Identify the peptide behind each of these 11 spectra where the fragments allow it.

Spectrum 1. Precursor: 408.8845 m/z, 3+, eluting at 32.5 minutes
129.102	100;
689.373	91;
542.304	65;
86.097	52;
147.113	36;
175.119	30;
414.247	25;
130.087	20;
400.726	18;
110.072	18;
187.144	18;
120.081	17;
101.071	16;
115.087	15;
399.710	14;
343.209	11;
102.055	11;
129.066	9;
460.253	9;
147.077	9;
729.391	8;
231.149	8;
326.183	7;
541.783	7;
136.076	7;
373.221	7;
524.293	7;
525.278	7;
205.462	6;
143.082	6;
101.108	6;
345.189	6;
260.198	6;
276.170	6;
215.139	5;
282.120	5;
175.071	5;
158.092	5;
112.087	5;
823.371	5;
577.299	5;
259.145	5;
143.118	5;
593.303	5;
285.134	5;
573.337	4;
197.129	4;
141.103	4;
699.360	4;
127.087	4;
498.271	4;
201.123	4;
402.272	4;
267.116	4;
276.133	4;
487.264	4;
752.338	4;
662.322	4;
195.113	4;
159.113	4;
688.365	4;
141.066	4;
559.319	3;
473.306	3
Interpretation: AASH[Carbamidomethyl]EQAAAALK, toss-up, 50% / AASHE[Carbamidomethyl]QAAAALK, long shot, 20%
Too few site-determining ions to place the modification firmly.
Fragment annotation (first sequence): {"147.113": "y1", "260.198": "y2", "402.272": "y4", "473.306": "y5", "498.271": "y9(2+)", "541.783": "y10(2+)", "577.299": "y11(2+)", "143.082": "b2", "752.338": "b7", "823.371": "b8", "129.102": "y1-18", "130.087": "y1-17", "115.087": "a2", "86.097": "Imm-L/I", "101.071": "Imm-Q", "101.108": "Imm-K", "102.055": "Imm-E", "110.072": "Imm-H"}

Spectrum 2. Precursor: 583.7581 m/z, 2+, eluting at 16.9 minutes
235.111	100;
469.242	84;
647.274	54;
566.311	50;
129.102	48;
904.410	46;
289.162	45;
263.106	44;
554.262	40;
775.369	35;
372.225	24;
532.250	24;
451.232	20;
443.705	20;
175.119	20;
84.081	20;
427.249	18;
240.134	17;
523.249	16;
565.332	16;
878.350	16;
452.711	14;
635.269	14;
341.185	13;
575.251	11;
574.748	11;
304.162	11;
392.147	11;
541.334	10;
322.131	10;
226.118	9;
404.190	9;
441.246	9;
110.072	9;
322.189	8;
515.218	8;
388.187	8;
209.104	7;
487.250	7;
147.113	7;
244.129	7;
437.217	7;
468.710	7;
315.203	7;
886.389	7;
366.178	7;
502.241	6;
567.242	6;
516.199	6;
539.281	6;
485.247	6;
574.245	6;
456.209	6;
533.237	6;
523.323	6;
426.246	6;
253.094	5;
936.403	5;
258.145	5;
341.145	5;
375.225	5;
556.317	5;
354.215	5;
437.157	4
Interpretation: M[Dioxidation]VEKDQDGGR, very likely, 90%
Chemical formula: C44H75N15O20S; Monoisotopic mass: 1165.5034 Da; Cleavages seen: 8 of 9; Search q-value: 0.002; Organism: Homo sapiens
Fragment annotation: {"175.119": "y1", "289.162": "y3", "404.190": "y4", "532.250": "y5", "647.274": "y6", "775.369": "y7", "388.187": "y7(2+)", "904.410": "y8", "452.711": "y8(2+)", "502.241": "y9(2+)", "263.106": "b2", "392.147": "b3", "635.269": "b5", "878.350": "b7", "515.218": "y5-17", "886.389": "y8-18", "443.705": "y8-18(2+)", "235.111": "a2", "574.748": "precursor-18(2+)", "575.251": "precursor-17(2+)", "240.134": "int(EK-18)", "244.129": "int(KD)", "258.145": "int(EK)", "84.081": "Imm-K-17"}

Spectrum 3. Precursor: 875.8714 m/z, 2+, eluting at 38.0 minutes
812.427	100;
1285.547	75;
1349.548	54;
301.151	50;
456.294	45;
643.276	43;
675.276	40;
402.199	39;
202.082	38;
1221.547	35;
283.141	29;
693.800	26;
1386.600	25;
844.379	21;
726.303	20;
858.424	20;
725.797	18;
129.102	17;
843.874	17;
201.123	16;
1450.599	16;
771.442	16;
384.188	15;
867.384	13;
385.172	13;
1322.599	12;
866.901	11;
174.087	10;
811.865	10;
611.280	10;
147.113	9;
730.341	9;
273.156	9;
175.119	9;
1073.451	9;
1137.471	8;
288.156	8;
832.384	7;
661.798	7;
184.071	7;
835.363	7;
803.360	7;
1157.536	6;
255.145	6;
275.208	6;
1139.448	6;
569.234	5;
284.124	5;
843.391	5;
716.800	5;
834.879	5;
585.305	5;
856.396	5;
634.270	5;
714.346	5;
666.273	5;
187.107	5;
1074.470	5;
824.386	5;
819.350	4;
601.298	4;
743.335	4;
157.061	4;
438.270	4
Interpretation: NSVTPDMM[Oxidation]EEM[Dioxidation]YKK, toss-up, 45% / NSVTPDM[Oxidation]MEEM[Dioxidation]YKK, toss-up, 45%
Too few site-determining ions to place the modification firmly.
Organism: Homo sapiens
Fragment annotation (first sequence): {"147.113": "y1", "275.208": "y2", "438.270": "y3", "601.298": "y4", "730.341": "y5", "1137.471": "y8", "569.234": "y8(2+)", "1349.548": "y10", "675.276": "y10(2+)", "1450.599": "y11", "725.797": "y11(2+)", "202.082": "b2", "301.151": "b3", "402.199": "b4", "129.102": "y1-18", "1285.547": "y10-64", "643.276": "y10-64(2+)", "666.273": "y10-18(2+)", "1386.600": "y11-64", "693.800": "y11-64(2+)", "716.800": "y11-18(2+)", "184.071": "b2-18", "283.141": "b3-18", "284.124": "b3-17", "384.188": "b4-18", "385.172": "b4-17", "174.087": "a2", "273.156": "a3", "843.874": "precursor-64(2+)", "288.156": "int(SVT)", "726.303": "y11(2+)+i", "844.379": "precursor-64(2+)+i"}

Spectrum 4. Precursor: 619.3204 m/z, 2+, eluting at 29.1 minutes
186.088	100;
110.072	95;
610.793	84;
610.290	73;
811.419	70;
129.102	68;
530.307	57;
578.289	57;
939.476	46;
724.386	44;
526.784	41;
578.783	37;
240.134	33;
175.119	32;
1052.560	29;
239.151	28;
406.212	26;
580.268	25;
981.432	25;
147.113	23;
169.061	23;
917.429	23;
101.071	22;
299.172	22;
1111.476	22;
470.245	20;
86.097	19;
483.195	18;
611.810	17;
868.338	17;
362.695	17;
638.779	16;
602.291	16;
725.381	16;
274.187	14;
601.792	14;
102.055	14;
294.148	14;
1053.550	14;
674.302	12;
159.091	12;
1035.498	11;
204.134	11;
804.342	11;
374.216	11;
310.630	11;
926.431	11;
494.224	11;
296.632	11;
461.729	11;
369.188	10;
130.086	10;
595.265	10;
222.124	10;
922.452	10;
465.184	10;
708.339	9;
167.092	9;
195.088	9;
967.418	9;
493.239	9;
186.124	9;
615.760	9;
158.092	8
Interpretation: GQLQSH[Carbamidomethyl]GVQAR, likely, 75%
Fragment annotation: {"175.119": "y1", "374.216": "y3", "530.307": "y5", "724.386": "y6", "362.695": "y6(2+)", "811.419": "y7", "406.212": "y7(2+)", "939.476": "y8", "470.245": "y8(2+)", "1052.560": "y9", "526.784": "y9(2+)", "186.088": "b2", "299.172": "b3", "708.339": "b6", "922.452": "y8-17", "461.729": "y8-17(2+)", "169.061": "b2-17", "158.092": "a2", "86.097": "Imm-L/I", "101.071": "Imm-Q", "110.072": "Imm-H"}

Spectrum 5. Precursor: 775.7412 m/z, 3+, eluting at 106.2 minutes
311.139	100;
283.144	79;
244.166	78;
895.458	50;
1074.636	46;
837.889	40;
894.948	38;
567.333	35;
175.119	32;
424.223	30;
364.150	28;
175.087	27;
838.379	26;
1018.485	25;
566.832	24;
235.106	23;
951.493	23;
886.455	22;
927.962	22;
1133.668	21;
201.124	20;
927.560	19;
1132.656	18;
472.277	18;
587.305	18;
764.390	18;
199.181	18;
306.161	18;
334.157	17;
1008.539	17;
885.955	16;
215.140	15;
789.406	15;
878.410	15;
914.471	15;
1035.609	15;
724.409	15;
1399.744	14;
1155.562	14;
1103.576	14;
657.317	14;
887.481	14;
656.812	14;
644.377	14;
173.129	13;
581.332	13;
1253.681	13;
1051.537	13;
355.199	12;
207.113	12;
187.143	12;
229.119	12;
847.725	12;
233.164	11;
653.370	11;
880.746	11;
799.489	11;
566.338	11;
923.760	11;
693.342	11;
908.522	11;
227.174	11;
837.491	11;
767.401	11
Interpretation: YFILPDSLPLDTLLVDVEPK and a potassium ion in place of a proton (+37.956 Da), position not fixed by the fragments, toss-up, 40%
Fragment annotation: {"244.166": "y2", "472.277": "y4", "587.305": "y5", "894.948": "y16(2+)", "951.493": "y17(2+)", "311.139": "b2", "424.223": "b3", "355.199": "y3-18", "885.955": "y16-18(2+)", "283.144": "a2", "886.455": "y16-18(2+)+i"}

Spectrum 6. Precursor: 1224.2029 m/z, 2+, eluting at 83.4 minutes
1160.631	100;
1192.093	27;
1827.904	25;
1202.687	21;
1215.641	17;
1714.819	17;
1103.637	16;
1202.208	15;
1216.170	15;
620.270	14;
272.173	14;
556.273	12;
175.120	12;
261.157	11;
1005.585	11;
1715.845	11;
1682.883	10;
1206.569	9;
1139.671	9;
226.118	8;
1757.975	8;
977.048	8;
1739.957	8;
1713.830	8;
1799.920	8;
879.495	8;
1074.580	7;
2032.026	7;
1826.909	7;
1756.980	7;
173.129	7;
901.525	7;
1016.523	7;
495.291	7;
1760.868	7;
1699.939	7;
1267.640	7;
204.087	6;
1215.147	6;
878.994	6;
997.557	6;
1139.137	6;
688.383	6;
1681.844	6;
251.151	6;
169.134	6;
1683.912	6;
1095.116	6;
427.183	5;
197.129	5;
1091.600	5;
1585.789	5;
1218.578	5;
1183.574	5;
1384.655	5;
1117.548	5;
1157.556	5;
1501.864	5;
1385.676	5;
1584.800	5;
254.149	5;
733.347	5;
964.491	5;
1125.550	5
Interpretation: VAAPVGPVGPTPTVLPMGAPVPR[Methyl]PR, long shot, 35%
Fragment annotation: {"175.120": "y1", "272.173": "y2", "1091.600": "y10", "1501.864": "y14", "1699.939": "y16", "1756.980": "y17", "878.994": "y17(2+)", "977.048": "y19(2+)", "1005.585": "y20(2+)", "1103.637": "y22(2+)", "1139.137": "y23(2+)", "495.291": "b6", "1074.580": "y10-17", "1739.957": "y17-17", "1095.116": "y22-17(2+)", "879.495": "y17(2+)+i", "1757.975": "y17+i"}

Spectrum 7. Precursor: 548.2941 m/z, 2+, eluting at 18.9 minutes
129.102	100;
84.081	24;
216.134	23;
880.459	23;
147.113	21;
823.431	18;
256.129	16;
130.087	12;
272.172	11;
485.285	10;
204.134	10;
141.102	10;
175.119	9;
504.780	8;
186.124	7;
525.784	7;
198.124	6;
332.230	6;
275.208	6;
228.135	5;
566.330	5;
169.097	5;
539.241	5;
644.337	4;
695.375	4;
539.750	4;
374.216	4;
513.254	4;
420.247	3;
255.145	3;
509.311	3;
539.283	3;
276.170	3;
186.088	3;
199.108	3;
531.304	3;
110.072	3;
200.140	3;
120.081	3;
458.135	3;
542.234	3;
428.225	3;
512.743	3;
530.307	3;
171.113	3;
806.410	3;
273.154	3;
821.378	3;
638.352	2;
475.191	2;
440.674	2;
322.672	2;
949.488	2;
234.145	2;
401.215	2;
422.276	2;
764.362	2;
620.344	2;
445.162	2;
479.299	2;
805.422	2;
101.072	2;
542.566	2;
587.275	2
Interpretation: SKGQE[Carbamidomethyl]SFKK, likely, 70% / SKGQESFK[Carbamidomethyl]K, long shot, 15%
Too few site-determining ions to place the modification firmly.
Organism: Homo sapiens
Fragment annotation (first sequence): {"147.113": "y1", "275.208": "y2", "422.276": "y3", "509.311": "y4", "695.375": "y5", "823.431": "y6", "880.459": "y7", "504.780": "y8(2+)", "216.134": "b2", "273.154": "b3", "401.215": "b4", "587.275": "b5", "821.378": "b7", "949.488": "b8", "129.102": "y1-18", "130.087": "y1-17", "805.422": "y6-18", "806.410": "y6-17", "198.124": "b2-18", "199.108": "b2-17", "255.145": "b3-18", "256.129": "b3-17", "539.283": "precursor-18(2+)", "84.081": "Imm-K-17", "101.072": "Imm-Q", "120.081": "Imm-F"}

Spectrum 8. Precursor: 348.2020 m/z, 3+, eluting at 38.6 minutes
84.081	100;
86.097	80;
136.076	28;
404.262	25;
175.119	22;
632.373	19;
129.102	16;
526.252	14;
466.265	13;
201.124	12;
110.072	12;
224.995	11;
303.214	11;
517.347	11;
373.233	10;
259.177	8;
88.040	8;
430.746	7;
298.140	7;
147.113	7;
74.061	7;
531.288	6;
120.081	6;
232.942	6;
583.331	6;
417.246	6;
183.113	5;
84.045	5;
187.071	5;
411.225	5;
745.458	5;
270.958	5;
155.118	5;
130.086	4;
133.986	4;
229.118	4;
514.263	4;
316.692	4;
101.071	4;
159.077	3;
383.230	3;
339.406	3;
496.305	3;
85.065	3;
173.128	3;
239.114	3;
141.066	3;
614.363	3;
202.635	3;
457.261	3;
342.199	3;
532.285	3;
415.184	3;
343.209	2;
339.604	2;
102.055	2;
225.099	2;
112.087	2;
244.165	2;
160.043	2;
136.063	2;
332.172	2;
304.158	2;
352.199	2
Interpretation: KFLKDLEK with a sodium ion in place of a proton (+21.982 Da) (unlocalised), very likely, 85%
Organism: Homo sapiens
Fragment annotation: {"147.113": "y1", "74.061": "y1(2+)", "298.140": "y2", "411.225": "y3", "526.252": "y4", "517.347": "b4", "259.177": "b4(2+)", "632.373": "b5", "316.692": "b5(2+)", "745.458": "b6", "373.233": "b6(2+)", "129.102": "y1-18", "130.086": "y1-17", "614.363": "b5-18", "342.199": "precursor-18(3+)", "84.081": "Imm-K-17", "86.097": "Imm-L/I", "88.040": "Imm-D", "120.081": "Imm-F"}

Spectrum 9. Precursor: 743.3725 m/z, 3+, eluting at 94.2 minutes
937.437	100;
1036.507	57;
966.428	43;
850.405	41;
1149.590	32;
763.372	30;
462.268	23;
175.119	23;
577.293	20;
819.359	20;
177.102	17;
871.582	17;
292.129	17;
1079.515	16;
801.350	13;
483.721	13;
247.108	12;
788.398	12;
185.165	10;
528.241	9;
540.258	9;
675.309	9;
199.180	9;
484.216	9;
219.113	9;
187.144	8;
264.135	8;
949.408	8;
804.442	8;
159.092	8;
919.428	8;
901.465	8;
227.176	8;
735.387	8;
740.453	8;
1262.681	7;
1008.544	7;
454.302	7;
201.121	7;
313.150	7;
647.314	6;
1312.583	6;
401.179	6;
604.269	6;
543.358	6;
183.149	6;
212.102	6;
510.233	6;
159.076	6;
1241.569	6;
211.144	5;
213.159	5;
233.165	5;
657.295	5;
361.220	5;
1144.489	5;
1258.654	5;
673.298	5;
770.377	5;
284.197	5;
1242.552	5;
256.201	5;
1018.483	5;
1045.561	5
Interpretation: [Carbamidomethyl]-FSPNTSQFLLVSSWDTSVR, toss-up, 50%
Fragment annotation: {"175.119": "y1", "361.220": "y3", "462.268": "y4", "577.293": "y5", "763.372": "y6", "850.405": "y7", "937.437": "y8", "1036.507": "y9", "1149.590": "y10", "1262.681": "y11", "292.129": "b2", "604.269": "b5", "819.359": "b7", "966.428": "b8", "1079.515": "b9", "919.428": "y8-18", "673.298": "b6-18", "801.350": "b7-18", "949.408": "b8-17", "177.102": "a1", "264.135": "a2", "185.165": "int(LV-28)", "199.180": "int(LL-28)", "212.102": "int(PN)", "213.159": "int(LV)", "227.176": "int(LL)", "313.150": "int(PNT)", "528.241": "int(PNTSQ)", "675.309": "int(PNTSQF)", "159.092": "Imm-W"}

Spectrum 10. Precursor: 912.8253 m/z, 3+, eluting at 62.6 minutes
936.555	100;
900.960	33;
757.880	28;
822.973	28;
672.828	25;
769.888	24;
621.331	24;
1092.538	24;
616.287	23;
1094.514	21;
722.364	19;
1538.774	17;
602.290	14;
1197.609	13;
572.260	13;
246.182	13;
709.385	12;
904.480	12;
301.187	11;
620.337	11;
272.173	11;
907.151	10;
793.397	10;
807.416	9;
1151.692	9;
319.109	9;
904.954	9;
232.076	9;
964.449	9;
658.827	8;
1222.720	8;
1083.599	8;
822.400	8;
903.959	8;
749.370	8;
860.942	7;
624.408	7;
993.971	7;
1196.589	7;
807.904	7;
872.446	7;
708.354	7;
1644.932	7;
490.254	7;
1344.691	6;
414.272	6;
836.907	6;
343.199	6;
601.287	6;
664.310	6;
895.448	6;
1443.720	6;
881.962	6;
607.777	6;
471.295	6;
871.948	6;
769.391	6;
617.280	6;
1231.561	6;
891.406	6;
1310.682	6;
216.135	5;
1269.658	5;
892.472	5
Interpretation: KDVNDTGSFKPPEVASKPSGAPIIGPK, very likely, 90%
Chemical formula: C122H198N32O39; Monoisotopic mass: 2735.4494 Da; Cleavages seen: 11 of 26; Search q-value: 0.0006; Organism: Homo sapiens
Fragment annotation: {"301.187": "y3", "414.272": "y4", "624.408": "y6", "936.555": "y10", "1151.692": "y12", "1222.720": "y13", "1644.932": "y17", "822.973": "y17(2+)", "343.199": "b3", "964.449": "b9", "1092.538": "b10", "708.354": "b13(2+)", "757.880": "b14(2+)", "793.397": "b15(2+)", "836.907": "b16(2+)", "900.960": "b17(2+)", "749.370": "b14-17(2+)", "216.135": "a2", "907.151": "precursor-17(3+)"}

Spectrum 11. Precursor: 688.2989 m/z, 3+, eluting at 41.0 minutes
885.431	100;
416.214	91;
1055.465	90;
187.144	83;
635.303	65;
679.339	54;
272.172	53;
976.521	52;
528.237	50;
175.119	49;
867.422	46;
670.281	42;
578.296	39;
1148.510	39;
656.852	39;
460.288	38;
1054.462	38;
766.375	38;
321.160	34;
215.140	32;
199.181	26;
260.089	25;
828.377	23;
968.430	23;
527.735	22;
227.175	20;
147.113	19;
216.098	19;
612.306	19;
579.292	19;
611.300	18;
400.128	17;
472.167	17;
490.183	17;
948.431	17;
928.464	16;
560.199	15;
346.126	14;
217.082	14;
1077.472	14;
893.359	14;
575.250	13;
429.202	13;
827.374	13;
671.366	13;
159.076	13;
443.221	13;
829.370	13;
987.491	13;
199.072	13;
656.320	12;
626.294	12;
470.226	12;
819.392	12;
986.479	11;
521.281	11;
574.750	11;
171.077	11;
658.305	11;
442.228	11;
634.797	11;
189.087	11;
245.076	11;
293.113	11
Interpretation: TGTDSNSTESSETSTGSLC[Propionamide]K, toss-up, 40%
Fragment annotation: {"147.113": "y1", "321.160": "y2", "521.281": "y4", "578.296": "y5", "679.339": "y6", "766.375": "y7", "867.422": "y8", "159.076": "b2", "893.359": "b9"}

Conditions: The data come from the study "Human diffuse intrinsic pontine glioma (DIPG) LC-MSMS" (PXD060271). Sample source (organism): Homo sapiens. The proteins underwent trypsin digestion. For these measurements the instrument was Q Exactive HF and fragmentation was done by HCD.